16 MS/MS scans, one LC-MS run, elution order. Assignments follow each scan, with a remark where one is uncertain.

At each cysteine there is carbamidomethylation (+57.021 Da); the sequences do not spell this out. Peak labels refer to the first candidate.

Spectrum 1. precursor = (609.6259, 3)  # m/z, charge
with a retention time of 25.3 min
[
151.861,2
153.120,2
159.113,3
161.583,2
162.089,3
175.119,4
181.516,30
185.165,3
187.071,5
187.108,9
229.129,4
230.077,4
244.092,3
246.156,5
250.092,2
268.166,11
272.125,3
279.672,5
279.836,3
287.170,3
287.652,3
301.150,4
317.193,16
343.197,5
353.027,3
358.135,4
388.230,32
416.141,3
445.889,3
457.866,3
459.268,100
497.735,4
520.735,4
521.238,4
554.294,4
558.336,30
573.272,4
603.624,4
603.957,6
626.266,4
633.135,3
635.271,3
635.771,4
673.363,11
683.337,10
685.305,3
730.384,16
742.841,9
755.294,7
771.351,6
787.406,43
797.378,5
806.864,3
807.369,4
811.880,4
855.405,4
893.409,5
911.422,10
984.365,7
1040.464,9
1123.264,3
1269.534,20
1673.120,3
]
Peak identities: {"175.119": "y_1+ +R", "246.156": "y_2+ +A", "317.193": "y_3+ +A", "388.230": "y_4+ +A", "459.268": "y_5+ +A", "558.336": "y_6+ +V", "279.672": "y_6++", "673.363": "y_7+ +D", "730.384": "y_8+ +G", "787.406": "y_9+ +G", "742.841": "y_18++", "771.351": "y_19++ +G", "187.108": "b_2+ +VS", "343.197": "b_4+ +VG", "554.294": "b_7+ +PGG", "683.337": "b_8+ +E", "797.378": "b_10+ +GG", "911.422": "b_12+ +GG", "1040.464": "b_13+ +E", "1269.534": "b_16+ +GGD", "229.129": "y_2-NH3+", "685.305": "y_17-H2O++", "811.880": "y_20-H2O++", "268.166": "b_3-H2O+", "893.409": "b_12-H2O+", "159.113": "a_2+", "603.624": "p-H2O+++", "187.071": "internal GE", "230.077": "internal GGD", "244.092": "internal GGE", "272.125": "internal GDV", "603.957": "p-H2O+++ isotope"}
Peptide: VSVGPGGEGGGGEGGDVAAAAR
How sure: 99%
Other candidates: none found
Elemental formula: C73H119N25O30
Residues whose order the peaks leave open: V1-S2, P5-G7

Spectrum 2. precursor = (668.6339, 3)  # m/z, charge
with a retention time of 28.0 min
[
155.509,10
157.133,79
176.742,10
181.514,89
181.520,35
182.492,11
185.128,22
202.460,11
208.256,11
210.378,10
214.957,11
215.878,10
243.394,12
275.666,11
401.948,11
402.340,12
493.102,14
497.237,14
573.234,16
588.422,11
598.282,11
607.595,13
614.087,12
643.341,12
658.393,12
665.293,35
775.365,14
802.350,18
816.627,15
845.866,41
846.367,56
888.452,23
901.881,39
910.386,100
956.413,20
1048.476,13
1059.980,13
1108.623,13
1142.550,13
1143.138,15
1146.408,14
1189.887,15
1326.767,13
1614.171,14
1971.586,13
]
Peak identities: {"665.293": "y_5+", "956.413": "y_7+ +YQ", "802.350": "y_12++", "845.866": "y_13++ +S", "910.386": "y_14++ +E", "185.128": "b_2+ +AL", "775.365": "b_7+", "888.452": "b_8+ +L", "1048.476": "b_9+ +C", "901.881": "y_14-NH3++", "157.133": "a_2+", "846.367": "y_13++ isotope"}
Peptide: ALESDKMLCYQCEQTK
How sure: 90%
Other candidates: none found
Elemental formula: C82H134N22O30S3
Residues whose order the peaks leave open: A1-L2, D5-M7, Y10-Q11, C12-K16

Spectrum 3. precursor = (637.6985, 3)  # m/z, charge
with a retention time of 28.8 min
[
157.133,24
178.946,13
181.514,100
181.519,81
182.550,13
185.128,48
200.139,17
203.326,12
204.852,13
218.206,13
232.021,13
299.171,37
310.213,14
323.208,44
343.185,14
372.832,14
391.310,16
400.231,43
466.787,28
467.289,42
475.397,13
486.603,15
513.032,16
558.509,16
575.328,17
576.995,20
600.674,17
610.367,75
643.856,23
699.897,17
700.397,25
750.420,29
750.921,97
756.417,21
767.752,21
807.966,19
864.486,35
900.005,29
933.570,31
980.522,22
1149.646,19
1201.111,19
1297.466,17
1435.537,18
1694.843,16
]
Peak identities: {"400.231": "y_4+", "610.367": "y_6+ +PL", "466.787": "y_9++ +PPK", "750.420": "y_14++", "185.128": "b_2+ +LA", "299.171": "b_3+ +N", "699.897": "b_13++", "157.133": "a_2+", "323.208": "internal PPK", "700.397": "b_13++ isotope"}
Peptide: LANITLHSEPPKPLPAGR
How sure: 90%
Other candidates: none found
Elemental formula: C86H143N25O24
Residues whose order the peaks leave open: L1-A2, T5-E9, P10-K12, P15-R18

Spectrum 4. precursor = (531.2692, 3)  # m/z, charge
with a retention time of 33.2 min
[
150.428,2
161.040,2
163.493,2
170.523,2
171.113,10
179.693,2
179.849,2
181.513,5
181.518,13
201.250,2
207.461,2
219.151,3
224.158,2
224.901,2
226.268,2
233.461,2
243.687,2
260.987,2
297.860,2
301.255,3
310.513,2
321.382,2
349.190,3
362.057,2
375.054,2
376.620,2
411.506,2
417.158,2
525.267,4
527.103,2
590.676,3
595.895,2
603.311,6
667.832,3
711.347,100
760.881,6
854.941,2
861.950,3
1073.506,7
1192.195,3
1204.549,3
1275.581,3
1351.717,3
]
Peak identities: {"349.190": "y_3+ +MAK", "603.311": "y_11++", "667.832": "y_12++ +E", "711.347": "y_13++ +S", "760.881": "y_14++ +V", "171.113": "b_2+ +AV", "525.267": "p-H2O+++"}
Peptide: AVSEQLRGEMAAMAK
How sure: 90%
Other candidates: none found
Elemental formula: C65H114N20O22S2
Residues whose order the peaks leave open: Q5-A12, M13-K15

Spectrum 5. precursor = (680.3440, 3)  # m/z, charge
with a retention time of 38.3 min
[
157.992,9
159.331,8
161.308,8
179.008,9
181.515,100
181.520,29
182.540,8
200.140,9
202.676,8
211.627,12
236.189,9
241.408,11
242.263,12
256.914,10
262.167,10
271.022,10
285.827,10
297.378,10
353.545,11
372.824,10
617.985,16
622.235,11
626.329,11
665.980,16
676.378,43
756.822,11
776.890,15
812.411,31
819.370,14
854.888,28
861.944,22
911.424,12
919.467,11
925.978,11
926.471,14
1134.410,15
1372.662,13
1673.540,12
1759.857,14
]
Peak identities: {"676.378": "y_6+", "919.467": "y_8+ +QD", "776.890": "y_13++", "812.411": "y_14++ +A", "861.944": "y_15++ +V", "925.978": "y_16++ +Q"}
Peptide: TSQVAINYKDQDPVSFAR
How sure: 90%
Other candidates: none found
Elemental formula: C89H139N25O30
Residues whose order the peaks leave open: T1-S2, I6-D10, Q11-D12, P13-R18

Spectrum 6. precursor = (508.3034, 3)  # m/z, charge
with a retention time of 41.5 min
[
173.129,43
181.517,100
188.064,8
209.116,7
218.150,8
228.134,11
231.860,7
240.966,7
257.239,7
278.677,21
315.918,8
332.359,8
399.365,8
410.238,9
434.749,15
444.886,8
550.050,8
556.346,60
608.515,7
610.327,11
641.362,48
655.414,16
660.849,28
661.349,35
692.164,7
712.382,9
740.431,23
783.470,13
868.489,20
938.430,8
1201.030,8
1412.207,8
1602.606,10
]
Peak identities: {"556.346": "y_5+", "278.677": "y_5++", "655.414": "y_6+ +V", "783.470": "y_7+ +Q", "641.362": "b_5+", "740.431": "b_6+ +V", "868.489": "b_7+ +Q", "434.749": "b_7++", "410.238": "internal PALQ"}
Peptide: LRELEVQVPALQK
How sure: 90%
Other candidates: none found
Elemental formula: C68H119N19O20
Residues whose order the peaks leave open: L1-E5, P9-K13

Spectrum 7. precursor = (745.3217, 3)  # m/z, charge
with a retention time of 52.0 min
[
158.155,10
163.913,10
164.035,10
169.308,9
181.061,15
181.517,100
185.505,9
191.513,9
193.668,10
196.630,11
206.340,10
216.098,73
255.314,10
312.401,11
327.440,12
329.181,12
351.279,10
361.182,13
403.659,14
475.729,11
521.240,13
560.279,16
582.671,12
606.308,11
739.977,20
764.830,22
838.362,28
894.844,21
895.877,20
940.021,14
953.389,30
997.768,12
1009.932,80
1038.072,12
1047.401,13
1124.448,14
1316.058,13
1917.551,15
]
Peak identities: {"361.182": "y_3+ +ADR", "560.279": "y_5+ +QA", "1124.448": "y_9+", "764.830": "y_12++ +FEK", "838.362": "y_13++ +F", "895.877": "y_14++ +D", "953.389": "y_15++ +D", "1009.932": "y_16++ +L", "216.098": "b_2+ +SQ", "329.181": "b_3+ +L"}
Peptide: SQLDDFFEKECQM(ox)QAADR
How sure: 90%
Other candidates: none found
Elemental formula: C92H140N26O35S2
Residues whose order the peaks leave open: S1-Q2, F7-K9, E10-M13, Q14-A15, A16-R18

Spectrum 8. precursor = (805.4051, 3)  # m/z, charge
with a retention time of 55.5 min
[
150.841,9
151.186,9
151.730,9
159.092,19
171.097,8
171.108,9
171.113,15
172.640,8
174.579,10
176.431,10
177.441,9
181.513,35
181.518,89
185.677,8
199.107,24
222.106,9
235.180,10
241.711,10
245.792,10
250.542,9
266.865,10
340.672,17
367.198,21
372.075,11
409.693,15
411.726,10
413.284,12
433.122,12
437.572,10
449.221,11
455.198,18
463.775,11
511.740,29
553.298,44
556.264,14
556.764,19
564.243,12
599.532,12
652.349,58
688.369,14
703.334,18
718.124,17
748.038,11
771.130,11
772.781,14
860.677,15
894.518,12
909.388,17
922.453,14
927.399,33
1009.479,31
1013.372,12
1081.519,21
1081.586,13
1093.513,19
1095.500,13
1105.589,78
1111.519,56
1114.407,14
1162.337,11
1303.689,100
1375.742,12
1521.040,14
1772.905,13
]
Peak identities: {"367.198": "y_3+ +GYK", "1105.589": "y_11+", "553.298": "y_11++", "1303.689": "y_13+ +PT", "652.349": "y_13++", "340.672": "b_6++", "927.399": "b_8+ +CS", "1111.519": "b_10+ +LA", "556.264": "b_10++", "564.243": "b_5-NH3+", "909.388": "b_8-H2O+", "455.198": "b_8-H2O++", "511.740": "b_9-H2O++", "1093.513": "b_10-H2O+", "171.113": "internal PT-CO", "199.107": "internal PT"}
Peptide: QHSDLVCSLAPTPDGASLVVGYK
How sure: 60%
Other candidates: none found

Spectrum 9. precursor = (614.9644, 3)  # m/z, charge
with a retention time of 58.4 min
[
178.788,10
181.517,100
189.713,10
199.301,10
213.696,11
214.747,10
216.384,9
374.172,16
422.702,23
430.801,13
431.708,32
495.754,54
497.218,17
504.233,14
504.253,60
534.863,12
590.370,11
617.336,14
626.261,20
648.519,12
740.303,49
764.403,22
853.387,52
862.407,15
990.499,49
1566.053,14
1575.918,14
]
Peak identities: {"504.253": "y_5+", "617.336": "y_6+ +L", "764.403": "y_7+ +F", "990.499": "y_9+ +PE", "495.754": "y_9++", "497.218": "b_4+", "626.261": "b_5+ +E", "740.303": "b_6+ +N", "853.387": "b_7+ +I", "374.172": "internal PEF"}
Peptide: HMDIENIPEFLGGQSR
How sure: 90%
Other candidates: none found
Elemental formula: C79H123N23O26S
Residues whose order the peaks leave open: H1-I4, P8-E9, G12-R16

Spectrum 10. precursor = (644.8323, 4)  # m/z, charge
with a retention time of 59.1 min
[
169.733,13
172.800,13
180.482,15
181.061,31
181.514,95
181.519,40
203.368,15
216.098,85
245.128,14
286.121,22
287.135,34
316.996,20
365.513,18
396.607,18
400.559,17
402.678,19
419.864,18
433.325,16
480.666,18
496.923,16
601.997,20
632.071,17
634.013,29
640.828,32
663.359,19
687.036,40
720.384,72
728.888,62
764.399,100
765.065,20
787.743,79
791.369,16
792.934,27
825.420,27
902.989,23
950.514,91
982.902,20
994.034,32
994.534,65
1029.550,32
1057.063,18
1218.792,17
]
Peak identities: {"728.888": "y_11++", "792.934": "y_12++ +K", "950.514": "y_15++ +PFA", "634.013": "y_15+++", "994.034": "y_16++ +S", "1029.550": "y_17++ +A", "720.384": "y_18+++ +T", "787.743": "y_20+++ +AM", "216.098": "b_2+ +SQ", "287.135": "b_3+ +A", "994.534": "y_16++ isotope"}
Peptide: SQAMTASPFAKPFIDRLQPWER
How sure: 90%
Other candidates: none found
Elemental formula: C117H178N32O32S
Residues whose order the peaks leave open: S1-Q2, P8-A10, P12-R22

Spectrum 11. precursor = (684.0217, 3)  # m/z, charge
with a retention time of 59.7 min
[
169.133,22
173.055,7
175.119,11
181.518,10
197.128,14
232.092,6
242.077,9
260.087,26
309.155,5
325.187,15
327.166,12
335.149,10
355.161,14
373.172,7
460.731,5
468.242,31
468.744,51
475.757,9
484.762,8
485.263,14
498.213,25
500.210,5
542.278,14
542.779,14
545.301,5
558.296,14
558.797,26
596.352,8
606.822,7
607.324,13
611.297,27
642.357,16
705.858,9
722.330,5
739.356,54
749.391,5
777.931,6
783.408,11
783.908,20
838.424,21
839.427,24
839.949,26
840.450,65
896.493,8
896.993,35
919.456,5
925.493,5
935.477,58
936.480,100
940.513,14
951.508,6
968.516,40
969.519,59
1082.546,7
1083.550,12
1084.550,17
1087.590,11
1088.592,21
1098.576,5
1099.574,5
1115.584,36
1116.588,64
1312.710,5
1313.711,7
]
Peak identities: {"175.119": "y_1+ +R", "335.149": "y_2+ +C", "498.213": "y_3+ +Y", "611.297": "y_4+ +L", "739.356": "y_5+ +Q", "838.424": "y_6+ +V", "935.477": "y_7+ +P", "468.242": "y_7++", "1082.546": "y_8+ +F", "173.055": "b_2+ +DG", "260.087": "b_3+ +S", "373.172": "b_4+ +I", "642.357": "b_6+ +LR", "840.450": "b_8+ +PT", "968.516": "b_9+ +Q", "484.762": "b_9++", "1115.584": "b_10+ +F", "558.296": "b_10++", "606.822": "b_11++ +P", "722.330": "y_5-NH3+", "242.077": "b_3-H2O+", "355.161": "b_4-H2O+", "475.757": "b_9-H2O++", "232.092": "a_3+", "1087.590": "a_10+", "169.133": "internal PV-CO", "197.128": "internal PV", "309.155": "internal PTQ-H2O", "325.187": "internal PVQ", "327.166": "internal PTQ"}
Peptide: DGSILRPTQFPVQLYCR
How sure: 99%
Other candidates: none found
Elemental formula: C91H144N26O26S
Residues whose order the peaks leave open: D1-G2, L5-R6, P7-T8

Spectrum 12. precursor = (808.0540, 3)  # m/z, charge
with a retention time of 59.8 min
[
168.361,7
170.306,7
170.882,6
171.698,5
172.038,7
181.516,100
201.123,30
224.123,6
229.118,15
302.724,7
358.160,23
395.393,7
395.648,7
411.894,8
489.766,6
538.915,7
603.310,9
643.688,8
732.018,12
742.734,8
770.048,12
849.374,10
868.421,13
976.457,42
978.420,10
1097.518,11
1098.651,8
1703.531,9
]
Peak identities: {"603.310": "y_5+", "849.374": "y_7+ +MD", "978.420": "y_8+ +E", "868.421": "y_14++", "976.457": "y_16++ +SE", "1097.518": "y_18++ +EI", "732.018": "y_18+++", "229.118": "b_2+ +DL", "358.160": "b_3+ +E", "201.123": "a_2+"}
Peptide: DLEISEMKEQIKEMDGELER
How sure: 90%
Other candidates: none found
Elemental formula: C100H168N26O39S2
Residues whose order the peaks leave open: D1-L2, S5-E6, M7-K12, M14-D15, G16-R20

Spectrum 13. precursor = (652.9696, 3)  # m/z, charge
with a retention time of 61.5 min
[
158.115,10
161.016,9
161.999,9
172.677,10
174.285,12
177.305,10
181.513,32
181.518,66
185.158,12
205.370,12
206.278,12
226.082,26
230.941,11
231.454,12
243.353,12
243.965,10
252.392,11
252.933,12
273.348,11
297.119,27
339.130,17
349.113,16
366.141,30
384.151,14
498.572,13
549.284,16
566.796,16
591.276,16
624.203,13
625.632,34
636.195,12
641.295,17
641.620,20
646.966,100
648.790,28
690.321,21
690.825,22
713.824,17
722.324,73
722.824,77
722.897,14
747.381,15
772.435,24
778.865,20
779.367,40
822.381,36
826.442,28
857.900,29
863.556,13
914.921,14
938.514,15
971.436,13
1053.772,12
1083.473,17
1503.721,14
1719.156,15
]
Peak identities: {"591.276": "y_10++", "648.790": "y_11++ +D", "722.324": "y_12++ +F", "778.865": "y_13++ +L", "822.381": "y_14++ +S", "857.900": "y_15++ +A", "914.921": "y_16++ +N", "690.321": "y_12-CH4SO++", "226.082": "b_2-NH3+", "297.119": "b_3-NH3+", "384.151": "b_4-NH3+", "646.966": "p-H2O+++", "690.825": "y_12-CH4SO++ isotope", "722.824": "y_12++ isotope"}
Peptide: QNASLFDVSHM(ox)CGFSLK
How sure: 90%
Other candidates: none found
Elemental formula: C84H129N23O27S2
Residues whose order the peaks leave open: V8-K17

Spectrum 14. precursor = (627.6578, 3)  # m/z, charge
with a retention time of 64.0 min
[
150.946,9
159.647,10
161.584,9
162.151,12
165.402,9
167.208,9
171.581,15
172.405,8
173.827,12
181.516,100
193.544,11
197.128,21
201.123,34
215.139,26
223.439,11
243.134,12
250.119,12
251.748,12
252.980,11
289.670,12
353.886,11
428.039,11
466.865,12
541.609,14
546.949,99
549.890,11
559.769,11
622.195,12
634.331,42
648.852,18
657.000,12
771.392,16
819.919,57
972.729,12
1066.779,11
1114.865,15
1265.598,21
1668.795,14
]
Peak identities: {"648.852": "y_10++", "771.392": "y_12++ +NM", "819.919": "y_13++ +P", "546.949": "y_13+++", "243.134": "b_2+ +EL", "559.769": "b_9++", "215.139": "a_2+"}
Peptide: ELPNMTERFELFINK
How sure: 90%
Other candidates: none found
Elemental formula: C85H133N21O25S
Residues whose order the peaks leave open: E1-L2, N4-M5, T6-F9, E10-K15

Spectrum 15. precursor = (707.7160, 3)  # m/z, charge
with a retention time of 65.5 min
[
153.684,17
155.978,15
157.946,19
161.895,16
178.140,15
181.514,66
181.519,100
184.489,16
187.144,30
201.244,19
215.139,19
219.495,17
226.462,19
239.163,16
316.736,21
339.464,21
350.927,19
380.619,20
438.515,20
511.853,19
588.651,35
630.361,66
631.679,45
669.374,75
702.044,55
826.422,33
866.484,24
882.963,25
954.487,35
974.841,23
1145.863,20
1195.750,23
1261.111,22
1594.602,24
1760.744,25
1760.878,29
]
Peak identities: {"630.361": "y_5+", "866.484": "y_7+ +HV", "826.422": "y_14++", "882.963": "y_15++ +L", "631.679": "y_16+++ +K", "669.374": "y_17+++ +L", "702.044": "p-NH3+++"}
Peptide: DLKLDNTLLDNHVPSWLK
How sure: 60%
Other candidates: none found

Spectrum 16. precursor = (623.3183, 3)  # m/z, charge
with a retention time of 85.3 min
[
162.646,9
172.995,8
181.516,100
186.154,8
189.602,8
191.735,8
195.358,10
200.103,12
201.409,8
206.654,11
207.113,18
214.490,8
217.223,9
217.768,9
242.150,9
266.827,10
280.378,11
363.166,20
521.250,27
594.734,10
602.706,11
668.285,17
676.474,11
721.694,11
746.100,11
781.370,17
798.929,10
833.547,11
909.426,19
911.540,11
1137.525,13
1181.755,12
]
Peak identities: {"521.250": "y_4+", "668.285": "y_5+ +M(ox)", "781.370": "y_6+ +L", "909.426": "y_7+ +Q", "363.166": "b_3+ +AYQ", "207.113": "a_2+"}
Peptide: AYQIIQELQLM(ox)VCSR
How sure: 90%
Other candidates: none found
Elemental formula: C80H134N22O25S2
Residues whose order the peaks leave open: A1-Q3, I4-L8, V12-R15

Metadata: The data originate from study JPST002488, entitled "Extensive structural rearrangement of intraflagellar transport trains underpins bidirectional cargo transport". The sample material stems from Chlamydomonas reinhardtii. Recorded for this sample: strain: CC-4422 (dhc1b-3, mt+); genotype: dhc1b-3 temperature-sensitive dynein-2 heavy chain mutant; material: cilia; treatment: 34 °C for 10 hours, in situ DSSO cross-linking; medium: Tris-acetate-phosphate (TAP); extract: DSSO cross-linked peptides, size exclusion chromatography fraction; fraction: SEC C4. Enzymatic digestion was performed using trypsin. The instrument used was Orbitrap Eclipse.